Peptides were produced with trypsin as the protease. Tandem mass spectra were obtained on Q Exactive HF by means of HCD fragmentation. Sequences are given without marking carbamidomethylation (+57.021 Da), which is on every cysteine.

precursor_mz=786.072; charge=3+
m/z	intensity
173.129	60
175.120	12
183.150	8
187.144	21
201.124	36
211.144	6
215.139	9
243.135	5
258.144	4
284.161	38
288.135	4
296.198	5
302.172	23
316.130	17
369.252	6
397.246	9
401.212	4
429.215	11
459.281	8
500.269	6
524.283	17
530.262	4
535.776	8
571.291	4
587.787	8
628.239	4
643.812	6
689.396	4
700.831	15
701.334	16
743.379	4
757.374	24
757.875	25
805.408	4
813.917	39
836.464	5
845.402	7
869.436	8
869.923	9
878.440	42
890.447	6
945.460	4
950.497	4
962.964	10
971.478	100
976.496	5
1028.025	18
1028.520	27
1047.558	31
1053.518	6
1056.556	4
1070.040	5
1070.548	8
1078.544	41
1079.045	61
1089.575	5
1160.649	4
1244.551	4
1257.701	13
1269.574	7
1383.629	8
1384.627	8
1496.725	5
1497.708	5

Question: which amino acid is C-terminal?
Arginine (R).

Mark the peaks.
175.120 y1; 459.281 y3; 1070.548 y8; 535.776 y8^2; 643.812 y10^2; 700.831 y11^2; 757.374 y12^2; 813.917 y13^2; 878.440 y14^2; 971.478 y15^2; 1028.025 y16^2; 1078.544 y17^2; 201.124 b2; 302.172 b3; 571.291 y4-NH3; 743.379 y6-NH3; 890.447 y7-NH3; 1053.518 y8-NH3; 1383.629 y11-NH3; 1496.725 y12-NH3; 805.408 y13-NH3^2; 869.436 y14-H2O^2; 869.923 y14-NH3^2; 962.964 y15-NH3^2; 1070.040 y17-NH3^2; 284.161 b3-H2O; 397.246 b4-H2O; 173.129 a2; 187.144 TI-CO internal; 215.139 TI internal; 243.135 EL internal; 288.135 WE-CO internal; 316.130 WE internal; 429.215 IWE internal; 530.262 TIWE internal; 701.334 y11^2+i; 757.875 y12^2+i; 1028.520 y16^2+i; 1079.045 y17^2+i; 1384.627 y11-NH3+i

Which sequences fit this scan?
TVTIWELINSEYFTAEQRR
Match probability: 99%

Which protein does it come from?
Plectin (A0A8D0NHE9), residues 3680 to 3698 (not unique: other genes encoding it, 28).

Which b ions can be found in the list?
b2 and b3.